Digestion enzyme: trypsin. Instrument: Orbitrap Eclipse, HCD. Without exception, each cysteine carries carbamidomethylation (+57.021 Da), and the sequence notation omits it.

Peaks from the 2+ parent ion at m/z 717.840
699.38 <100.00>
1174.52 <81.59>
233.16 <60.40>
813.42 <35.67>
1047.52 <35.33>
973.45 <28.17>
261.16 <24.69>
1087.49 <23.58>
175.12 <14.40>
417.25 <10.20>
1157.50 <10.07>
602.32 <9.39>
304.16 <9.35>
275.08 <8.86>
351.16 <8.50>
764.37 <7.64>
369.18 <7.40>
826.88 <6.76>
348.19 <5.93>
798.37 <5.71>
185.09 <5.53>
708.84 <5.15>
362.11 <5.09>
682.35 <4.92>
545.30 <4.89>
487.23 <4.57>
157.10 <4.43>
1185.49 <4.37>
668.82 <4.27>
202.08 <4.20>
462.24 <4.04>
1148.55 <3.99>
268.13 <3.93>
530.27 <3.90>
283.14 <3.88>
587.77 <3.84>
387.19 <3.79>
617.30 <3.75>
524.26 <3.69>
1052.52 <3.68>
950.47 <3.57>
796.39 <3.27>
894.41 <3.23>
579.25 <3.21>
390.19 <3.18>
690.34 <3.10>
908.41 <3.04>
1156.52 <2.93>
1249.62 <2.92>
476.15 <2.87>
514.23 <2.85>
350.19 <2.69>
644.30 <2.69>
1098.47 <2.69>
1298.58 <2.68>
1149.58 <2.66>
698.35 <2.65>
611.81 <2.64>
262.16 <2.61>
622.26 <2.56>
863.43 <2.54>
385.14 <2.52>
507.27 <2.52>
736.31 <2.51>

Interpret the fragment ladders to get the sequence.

The precursor's neutral mass is 1433.665 Da, given m/z 717.840 and charge 2+.

The y series is read from the C-terminus and starts from water plus a proton (19.018):
y1 175.12: +156.10 = R
y2 304.16: +129.04 = E
y3 417.25: +113.09 = L/I
y4 545.30: +128.05 = Q
y5 602.32: +57.02 = G
y6 699.38: +97.06 = P
y7 813.42: +114.04 = N
y8 973.45: +160.03 = C(+57.02)
y9 1087.49: +114.04 = N
y10 1174.52: +87.03 = S
The whole peptide (MH+) lies 260.15 above the last y ion, matching possibly F + L/I

From the N-terminus, the b series, with one proton (1.007) as its origin:
b2 261.16: +260.15 = possibly F + L/I
b3 348.19: +87.03 = S
b4 462.24: +114.05 = N
b5 622.26: +160.02 = C(+57.02)
b6 736.31: +114.05 = N

Reading, N- to C-terminus: [gap 260.15]SNCNPGQLER (unresolved stretches are given as masses). Each L may be isoleucine.

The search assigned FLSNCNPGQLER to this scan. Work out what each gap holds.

260.15 = FL (calculated 260.152)
Whole peptide: calculated 1433.672 Da, measured 1433.665.

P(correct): 99%
Matched peaks: 175.12 (y1), 202.08 (internal-SN), 233.16 (a2), 261.16 (b2), 275.08 (internal-NC), 283.14 (internal-PGQ), 304.16 (y2), 348.19 (b3), 350.19 (y6²⁺), 417.25 (y3), 462.24 (b4), 476.15 (internal-SNCN), 487.23 (y8²⁺), 545.30 (y4), 579.25 (y10-NH3²⁺), 587.77 (y10²⁺), 602.32 (y5), 622.26 (b5), 644.30 (y11²⁺), 682.35 (y6-NH3), 699.38 (y6), 708.84 (parent-H2O²⁺), 736.31 (b6), 796.39 (y7-NH3), 813.42 (y7), 973.45 (y8), 1087.49 (y9), 1156.52 (y10-H2O), 1157.50 (y10-NH3), 1174.52 (y10)